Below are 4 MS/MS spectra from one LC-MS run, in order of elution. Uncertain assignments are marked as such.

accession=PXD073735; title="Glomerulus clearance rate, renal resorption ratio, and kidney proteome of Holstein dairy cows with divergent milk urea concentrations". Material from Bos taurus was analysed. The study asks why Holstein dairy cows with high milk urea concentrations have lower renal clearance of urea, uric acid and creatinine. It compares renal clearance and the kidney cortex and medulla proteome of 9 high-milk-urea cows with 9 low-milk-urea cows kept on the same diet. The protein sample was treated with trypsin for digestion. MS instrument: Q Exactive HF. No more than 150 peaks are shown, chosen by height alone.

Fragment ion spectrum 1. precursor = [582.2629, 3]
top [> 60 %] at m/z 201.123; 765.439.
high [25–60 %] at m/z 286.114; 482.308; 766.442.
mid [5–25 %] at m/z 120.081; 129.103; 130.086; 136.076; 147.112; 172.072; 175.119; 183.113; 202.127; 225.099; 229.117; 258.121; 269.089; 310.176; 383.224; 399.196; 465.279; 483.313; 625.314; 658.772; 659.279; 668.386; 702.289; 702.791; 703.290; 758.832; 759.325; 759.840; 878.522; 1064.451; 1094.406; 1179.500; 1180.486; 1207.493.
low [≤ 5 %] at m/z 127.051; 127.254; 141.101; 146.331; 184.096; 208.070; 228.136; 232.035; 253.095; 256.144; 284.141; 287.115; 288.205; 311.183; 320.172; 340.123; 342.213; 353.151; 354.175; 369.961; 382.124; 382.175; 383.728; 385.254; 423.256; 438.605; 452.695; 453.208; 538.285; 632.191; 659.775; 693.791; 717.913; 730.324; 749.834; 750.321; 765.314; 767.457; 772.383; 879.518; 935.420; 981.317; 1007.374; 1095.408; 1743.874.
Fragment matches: 147.112: y1 +K; 310.176: y2 +Y; 423.256: y3 +I; 538.285: y4 +D; 625.314: y5 +S; 772.383: y6 +F; 935.420: y7 +M[+31.9898]; 1064.451: y8 +E; 1179.500: y9 +D; 658.772: y10(2+) +H; 702.289: y11(2+) +S; 758.832: y12(2+) +I; 229.117: b2 +DL; 1207.493: b10; 129.103: y1-H2O; 130.086: y1-NH3; 749.834: y12-H2O(2+); 750.321: y12-NH3(2+); 201.123: a2; 225.099: SH internal; 253.095: HD internal; 340.123: SHD internal; 453.208: ISHD internal; 120.081: imm. F; 136.076: imm. Y; 202.127: a2 iso1; 659.279: y10(2+) iso1; 659.775: y10(2+) iso2; 702.791: y11(2+) iso1; 703.290: y11(2+) iso2
Candidate: DLISHDEM[+31.9898]FSDIYK [90%]
Elemental formula: C76H113N17O28S
Explained intensity: 44%
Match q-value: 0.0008

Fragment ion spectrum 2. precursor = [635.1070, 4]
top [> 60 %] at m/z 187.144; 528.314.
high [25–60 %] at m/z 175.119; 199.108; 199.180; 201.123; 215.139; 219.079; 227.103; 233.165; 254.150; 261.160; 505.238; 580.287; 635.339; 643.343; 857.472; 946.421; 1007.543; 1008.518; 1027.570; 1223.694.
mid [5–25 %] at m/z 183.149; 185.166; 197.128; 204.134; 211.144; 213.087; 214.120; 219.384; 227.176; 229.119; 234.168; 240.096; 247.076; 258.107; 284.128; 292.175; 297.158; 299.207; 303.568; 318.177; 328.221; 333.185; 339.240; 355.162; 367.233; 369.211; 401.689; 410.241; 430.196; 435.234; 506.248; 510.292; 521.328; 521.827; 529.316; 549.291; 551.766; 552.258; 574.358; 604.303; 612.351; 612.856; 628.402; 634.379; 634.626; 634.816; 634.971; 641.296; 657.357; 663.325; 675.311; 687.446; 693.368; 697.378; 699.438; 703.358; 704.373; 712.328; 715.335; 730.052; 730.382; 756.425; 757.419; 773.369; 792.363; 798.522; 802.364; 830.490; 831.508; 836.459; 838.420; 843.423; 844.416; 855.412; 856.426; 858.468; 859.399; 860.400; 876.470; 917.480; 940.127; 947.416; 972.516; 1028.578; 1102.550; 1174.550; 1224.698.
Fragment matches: 204.134: y2 +GK; 318.177: y3 +N; 528.314: y5 +PI; 643.343: y6 +D; 756.425: y7 +I; 857.472: y8 +T; 1027.570: y10 +GI; 1223.694: y12 +PV; 612.351: y12(2+); 215.139: b2 +TL; 328.221: b3 +I; 197.128: b2-H2O; 855.412: b9-H2O; 187.144: a2; 214.120: GVG internal; 254.150: PVG internal; 367.233: VGLP internal; 529.316: y5 iso1; 612.856: y12(2+) iso1; 858.468: y8 iso1; 1028.578: y10 iso1; 1224.698: y12 iso1
Candidate: TLIANDGTSLGVGLPVGITIDPINGK picked at isotope +2 [90%]
Elemental formula: C112H191N29O37
Explained intensity: 32%
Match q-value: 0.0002
Protein's organism: Bos taurus

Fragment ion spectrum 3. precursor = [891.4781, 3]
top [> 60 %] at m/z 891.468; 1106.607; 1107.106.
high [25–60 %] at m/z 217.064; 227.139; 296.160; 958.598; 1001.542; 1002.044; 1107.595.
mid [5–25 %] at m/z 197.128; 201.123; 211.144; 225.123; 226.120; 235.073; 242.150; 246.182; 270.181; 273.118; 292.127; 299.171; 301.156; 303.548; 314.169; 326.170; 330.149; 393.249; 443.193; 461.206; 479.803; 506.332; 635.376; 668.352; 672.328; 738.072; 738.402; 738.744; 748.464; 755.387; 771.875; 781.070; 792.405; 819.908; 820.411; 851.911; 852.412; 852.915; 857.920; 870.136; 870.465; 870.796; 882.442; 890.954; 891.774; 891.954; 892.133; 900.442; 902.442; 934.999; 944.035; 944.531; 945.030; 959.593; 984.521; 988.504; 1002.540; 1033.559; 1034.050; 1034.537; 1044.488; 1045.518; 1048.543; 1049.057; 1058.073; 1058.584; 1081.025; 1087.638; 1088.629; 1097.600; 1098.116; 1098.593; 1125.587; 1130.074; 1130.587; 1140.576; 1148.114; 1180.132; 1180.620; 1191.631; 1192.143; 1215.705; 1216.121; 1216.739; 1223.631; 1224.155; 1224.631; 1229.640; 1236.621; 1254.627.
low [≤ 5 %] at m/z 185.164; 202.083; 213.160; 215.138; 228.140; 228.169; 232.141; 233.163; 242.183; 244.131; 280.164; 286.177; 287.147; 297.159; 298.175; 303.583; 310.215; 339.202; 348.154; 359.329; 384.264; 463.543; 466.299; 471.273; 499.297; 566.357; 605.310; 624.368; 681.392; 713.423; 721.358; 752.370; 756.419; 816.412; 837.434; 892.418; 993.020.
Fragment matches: -
Candidate: no peptide assigned

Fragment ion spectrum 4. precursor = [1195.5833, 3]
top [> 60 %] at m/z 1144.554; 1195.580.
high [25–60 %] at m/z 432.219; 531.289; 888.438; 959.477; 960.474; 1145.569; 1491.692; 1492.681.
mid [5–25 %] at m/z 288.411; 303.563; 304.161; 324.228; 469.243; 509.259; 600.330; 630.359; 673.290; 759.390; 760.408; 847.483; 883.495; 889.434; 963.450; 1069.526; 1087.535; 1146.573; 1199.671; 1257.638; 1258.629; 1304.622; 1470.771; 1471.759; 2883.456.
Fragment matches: 304.161: y2 +ER; 432.219: y3 +Q; 531.289: y4 +V; 630.359: y5 +V; 759.390: y6 +E; 888.438: y7 +E; 959.477: y8 +A; 1087.535: y9 +Q; 1144.554: y10 +G; 1257.638: y11 +L; 1491.692: y13 +SM[+15.9949]; 600.330: b7; 1199.671: b13; 1069.526: y9-H2O; 469.243: b6-H2O; 883.495: b10-H2O; 889.434: y7 iso1; 960.474: y8 iso1
Candidate: ASGATVLSTLANLEGEETFEASM[+15.9949]LGQAEEVVQER picked at isotope +2 [90%]
Elemental formula: C150H244N40O59S
Explained intensity: 56%
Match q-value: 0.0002
Protein's organism: Bos taurus